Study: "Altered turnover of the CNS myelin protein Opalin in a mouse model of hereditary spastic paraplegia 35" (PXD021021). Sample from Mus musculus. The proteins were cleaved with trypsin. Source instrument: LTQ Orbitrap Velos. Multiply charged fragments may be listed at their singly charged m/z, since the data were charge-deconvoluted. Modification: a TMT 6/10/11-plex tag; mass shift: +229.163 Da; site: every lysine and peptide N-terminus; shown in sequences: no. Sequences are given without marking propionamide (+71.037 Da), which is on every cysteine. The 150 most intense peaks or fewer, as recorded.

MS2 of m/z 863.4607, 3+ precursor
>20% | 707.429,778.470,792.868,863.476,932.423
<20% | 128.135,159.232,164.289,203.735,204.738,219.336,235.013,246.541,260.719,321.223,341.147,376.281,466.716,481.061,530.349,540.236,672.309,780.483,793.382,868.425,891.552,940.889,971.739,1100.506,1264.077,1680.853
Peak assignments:
m/z 376.281: y1
m/z 707.429: y4
m/z 778.470: y5
m/z 891.552: y6
m/z 932.423: b5
m/z 1100.506: b7
m/z 868.425: b5-CH4SO
m/z 341.147: internal PAGD
m/z 128.135: reporter
First choice: AFCYM[Oxidation]PAGDAQLLLAPSFK
Posterior probability: 0.90
Not ruled out: none
Theoretical neutral mass: 2587.3584 Da
Precursor mass error: +0.7 ppm
Bonds covered: 6 of 18
Source protein: Leucine-rich repeat LGI family member 3 (Lgi3, Q8K406)
Protein positions: 515-533
Species: Mus musculus
Measured neutral mass: 2587.360 Da
Stretches of unproven order: A1-M5, P6-A7, G8-L13, P16-F18